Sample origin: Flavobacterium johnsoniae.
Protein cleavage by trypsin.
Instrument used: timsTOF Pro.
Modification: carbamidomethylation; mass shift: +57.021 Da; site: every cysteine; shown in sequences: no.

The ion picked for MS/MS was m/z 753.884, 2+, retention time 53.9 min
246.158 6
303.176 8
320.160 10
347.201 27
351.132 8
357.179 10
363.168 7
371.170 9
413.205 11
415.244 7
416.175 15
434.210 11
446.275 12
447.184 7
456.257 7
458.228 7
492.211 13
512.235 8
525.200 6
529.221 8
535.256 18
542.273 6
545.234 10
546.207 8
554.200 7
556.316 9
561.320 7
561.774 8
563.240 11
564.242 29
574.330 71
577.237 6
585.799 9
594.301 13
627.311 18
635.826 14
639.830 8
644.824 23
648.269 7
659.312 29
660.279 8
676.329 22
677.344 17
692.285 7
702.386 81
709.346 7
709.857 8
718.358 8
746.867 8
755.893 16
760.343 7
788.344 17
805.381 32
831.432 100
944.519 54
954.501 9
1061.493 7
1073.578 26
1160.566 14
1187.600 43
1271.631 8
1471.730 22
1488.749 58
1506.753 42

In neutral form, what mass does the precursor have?
1505.753 Da, found by subtracting 1.00728 from the m/z and multiplying the difference by 2.

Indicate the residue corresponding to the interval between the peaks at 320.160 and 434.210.
Here the gap is 114.050, a match for asparagine (N) with its residue mass of 114.043.

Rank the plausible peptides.
AFTNELEQQVTAR
Chance of being right: 0.99

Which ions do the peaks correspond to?
  246.158 y2+
  320.160 b3+
  347.201 y3+
  357.179 NEL internal
  363.168 FTN internal
  434.210 b4+
  446.275 y4+
  492.211 FTNE internal
  545.234 b5-H2O+
  556.316 y5-H2O+
  563.240 b5+
  574.330 y5+
  585.799 y10-NH3++
  594.301 y10++
  635.826 y11-H2O++
  644.824 y11++
  659.312 b6-NH3+
  676.329 b6+
  702.386 y6+
  709.346 y12-H2O++
  709.857 y12-NH3++
  718.358 y12++
  788.344 b7-NH3+
  805.381 b7+
  831.432 y7+
  944.519 y8+
  1061.493 b9+
  1073.578 y9+
  1160.566 b10+
  1187.600 y10+
  1271.631 y11-NH3+
  1506.753 precursor+